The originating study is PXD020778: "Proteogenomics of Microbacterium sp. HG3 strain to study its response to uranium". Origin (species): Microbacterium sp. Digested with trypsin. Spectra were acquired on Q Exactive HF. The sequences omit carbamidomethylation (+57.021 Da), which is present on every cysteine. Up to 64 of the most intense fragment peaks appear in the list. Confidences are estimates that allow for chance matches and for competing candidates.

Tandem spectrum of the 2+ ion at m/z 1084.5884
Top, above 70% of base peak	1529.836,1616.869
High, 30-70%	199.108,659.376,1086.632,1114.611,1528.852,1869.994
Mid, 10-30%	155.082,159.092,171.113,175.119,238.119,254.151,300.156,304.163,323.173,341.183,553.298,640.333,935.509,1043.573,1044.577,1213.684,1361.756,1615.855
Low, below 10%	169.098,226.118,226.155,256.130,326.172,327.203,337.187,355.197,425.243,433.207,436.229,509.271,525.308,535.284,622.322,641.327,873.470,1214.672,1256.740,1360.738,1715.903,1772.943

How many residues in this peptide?
It has 21 residues.

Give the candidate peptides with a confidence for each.
TPTPGVSPAFVAGIVDLIEER
Conf.: very high
Next best: -

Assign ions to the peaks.
- 155.082: internal PG
- 169.098: internal PA
- 171.113: a2+
- 175.119: y1+
- 199.108: b2+
- 238.119: internal TPG-H2O
- 254.151: internal PGV
- 256.130: internal TPG
- 300.156: b3+
- 304.163: y2+
- 341.183: internal PGVS
- 355.197: internal TPGV
- 433.207: y3+
- 509.271: internal PGVSPA
- 535.284: b6-H2O+
- 553.298: b6+
- 622.322: b7-H2O+
- 640.333: b7+
- 659.376: y5+
- 873.470: y7+
- 1043.573: y9+
- 1044.577: y9+ 13C
- 1114.611: y10+
- 1213.684: y11+
- 1360.738: y12+
- 1528.852: y14+
- 1615.855: y15+

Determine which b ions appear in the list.
b2, b3, b6 and b7.

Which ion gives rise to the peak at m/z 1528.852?
m/z 1528.852 is assigned as y14+, that is, the last 14 residues (PAFVAGIVDLIEER), charge 1+.

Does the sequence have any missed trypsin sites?
Missed cleavages: none.